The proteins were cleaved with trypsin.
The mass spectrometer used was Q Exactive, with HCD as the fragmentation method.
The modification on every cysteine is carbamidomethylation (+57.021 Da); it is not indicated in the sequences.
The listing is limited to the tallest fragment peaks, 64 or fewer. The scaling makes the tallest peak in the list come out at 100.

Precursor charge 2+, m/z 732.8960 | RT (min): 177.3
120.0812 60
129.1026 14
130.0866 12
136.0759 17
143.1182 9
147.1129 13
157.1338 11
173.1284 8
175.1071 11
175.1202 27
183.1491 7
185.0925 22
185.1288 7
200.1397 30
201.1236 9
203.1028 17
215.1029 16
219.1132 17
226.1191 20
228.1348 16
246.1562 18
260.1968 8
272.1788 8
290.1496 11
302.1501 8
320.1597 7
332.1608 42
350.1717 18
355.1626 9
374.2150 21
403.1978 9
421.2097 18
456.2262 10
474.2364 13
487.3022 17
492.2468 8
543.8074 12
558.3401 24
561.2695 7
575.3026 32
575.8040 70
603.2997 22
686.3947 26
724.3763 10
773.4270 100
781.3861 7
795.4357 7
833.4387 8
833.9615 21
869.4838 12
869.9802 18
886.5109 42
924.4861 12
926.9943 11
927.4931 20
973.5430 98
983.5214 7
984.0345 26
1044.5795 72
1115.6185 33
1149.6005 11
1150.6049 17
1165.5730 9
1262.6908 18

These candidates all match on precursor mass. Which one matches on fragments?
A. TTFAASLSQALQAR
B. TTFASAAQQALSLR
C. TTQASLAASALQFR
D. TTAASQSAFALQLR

A

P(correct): 99%
Interpreted peaks: immonium F = 120.0812; internal AL-CO = 157.1338; internal SL-CO = 173.1284; a2 = 175.1071; y1 = 175.1202; b2-H2O = 185.0925; internal AL = 185.1288; internal SL = 201.1236; b2 = 203.1028; internal FA = 219.1132; y2 = 246.1562; internal FAA = 290.1496; internal TFA-H2O = 302.1501; internal TFA = 320.1597; b3-H2O = 332.1608; b3 = 350.1717; y3 = 374.2150; b4-H2O = 403.1978; b4 = 421.2097; b5-H2O = 474.2364; y4 = 487.3022; b5 = 492.2468; y5 = 558.3401; b6-H2O = 561.2695; y6 = 686.3947; prec-NH3^2 = 724.3763; y7 = 773.4270; y8-NH3 = 869.4838; y8 = 886.5109; y9 = 973.5430; y10 = 1044.5795; y11 = 1115.6185; y12 = 1262.6908